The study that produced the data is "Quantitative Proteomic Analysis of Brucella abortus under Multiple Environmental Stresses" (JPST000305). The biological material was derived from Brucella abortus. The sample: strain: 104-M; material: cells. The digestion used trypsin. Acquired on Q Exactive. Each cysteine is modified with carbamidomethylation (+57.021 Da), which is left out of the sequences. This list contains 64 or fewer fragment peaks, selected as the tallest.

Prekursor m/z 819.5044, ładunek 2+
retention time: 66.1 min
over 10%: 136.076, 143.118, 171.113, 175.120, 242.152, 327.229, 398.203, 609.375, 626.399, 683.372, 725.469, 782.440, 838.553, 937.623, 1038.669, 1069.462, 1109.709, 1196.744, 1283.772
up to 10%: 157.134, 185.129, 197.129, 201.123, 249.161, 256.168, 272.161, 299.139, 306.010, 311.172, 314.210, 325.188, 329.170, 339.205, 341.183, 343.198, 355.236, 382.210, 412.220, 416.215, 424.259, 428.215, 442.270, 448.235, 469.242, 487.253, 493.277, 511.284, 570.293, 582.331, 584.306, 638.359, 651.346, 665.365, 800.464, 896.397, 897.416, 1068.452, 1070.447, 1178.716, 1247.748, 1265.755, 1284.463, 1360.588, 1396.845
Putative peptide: VAAISSATVLVPQIIR
Posterior probability: 99%
PTMs: none
Molecular formula: C74H132N20O21
Theoretical neutral mass: 1636.9876 Da
Precursor error: +4.1 ppm
Bond coverage: 11 of 15
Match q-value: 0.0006
Organism: Brucella abortus
Termini: one end was not made by the enzyme
Matched peaks: 143.118: a2 | 157.134: internal AI-CO | 171.113: b2 | 175.120: y1 | 185.129: internal AI | 197.129: internal VP | 201.123: internal IS | 242.152: b3 | 256.168: internal AAI | 272.161: internal AIS | 314.210: internal TVL | 325.188: internal VPQ | 339.205: internal PQI | 343.198: internal AAIS | 355.236: b4 | 424.259: b5-H2O | 442.270: b5 | 511.284: b6-H2O | 582.331: b7-H2O | 609.375: y5-NH3 | 626.399: y5 | 683.372: b8-H2O | 725.469: y6 | 782.440: b9-H2O | 800.464: b9 | 838.553: y7 | 937.623: y8 | 1038.669: y9 | 1109.709: y10 | 1178.716: y11-H2O | 1196.744: y11 | 1265.755: y12-H2O | 1283.772: y12 | 1396.845: y13